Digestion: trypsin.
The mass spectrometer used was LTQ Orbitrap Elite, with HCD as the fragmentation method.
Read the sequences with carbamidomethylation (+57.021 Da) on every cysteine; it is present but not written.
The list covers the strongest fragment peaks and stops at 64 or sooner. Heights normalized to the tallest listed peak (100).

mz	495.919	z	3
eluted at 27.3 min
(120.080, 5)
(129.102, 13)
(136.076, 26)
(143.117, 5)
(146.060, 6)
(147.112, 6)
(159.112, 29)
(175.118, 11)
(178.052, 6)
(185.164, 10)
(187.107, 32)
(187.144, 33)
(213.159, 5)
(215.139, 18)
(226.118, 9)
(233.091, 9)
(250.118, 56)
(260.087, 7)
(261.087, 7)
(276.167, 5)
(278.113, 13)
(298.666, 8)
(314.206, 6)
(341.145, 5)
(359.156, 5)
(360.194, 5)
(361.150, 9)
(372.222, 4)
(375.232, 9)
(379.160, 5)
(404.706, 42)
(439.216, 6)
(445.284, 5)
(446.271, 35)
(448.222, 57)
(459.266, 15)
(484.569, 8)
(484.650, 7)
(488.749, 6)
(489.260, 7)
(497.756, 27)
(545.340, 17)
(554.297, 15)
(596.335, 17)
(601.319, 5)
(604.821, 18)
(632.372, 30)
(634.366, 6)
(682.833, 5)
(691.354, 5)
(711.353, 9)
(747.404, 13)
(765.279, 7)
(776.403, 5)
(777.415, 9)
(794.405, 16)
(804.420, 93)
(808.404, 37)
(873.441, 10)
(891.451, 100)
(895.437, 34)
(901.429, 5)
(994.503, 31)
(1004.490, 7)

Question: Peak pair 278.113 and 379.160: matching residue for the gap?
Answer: The spacing comes out at 101.047. That corresponds to threonine (T), residue mass 101.048.

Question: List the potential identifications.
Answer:
1) NYTIVSPDHGGAVR, 0.99

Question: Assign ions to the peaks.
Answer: y1 175.12, y5 459.27, y6^2 298.67, y7 711.35, y8 808.40, y8^2 404.71, y9 895.44, y9^2 448.22, y10 994.50, y10^2 497.76, y11^2 554.30, y12^2 604.82, b2 278.11, b3 379.16, y9-18^2 439.22, y10-18^2 488.75, b2-17 261.09, b3-18 361.15, a2 250.12, internal VS-28 159.11, internal IV-28 185.16, internal VS 187.11, internal TI-28 187.14, internal IV 213.16, internal TI 215.14, internal TIV 314.21, imm Y 136.08

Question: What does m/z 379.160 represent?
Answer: It is b3 at m/z 379.160: the first 3 residues (NYT), charge 1+.

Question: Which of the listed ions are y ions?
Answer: y1, y5, y6, y7, y8, y9, y10, y11 and y12.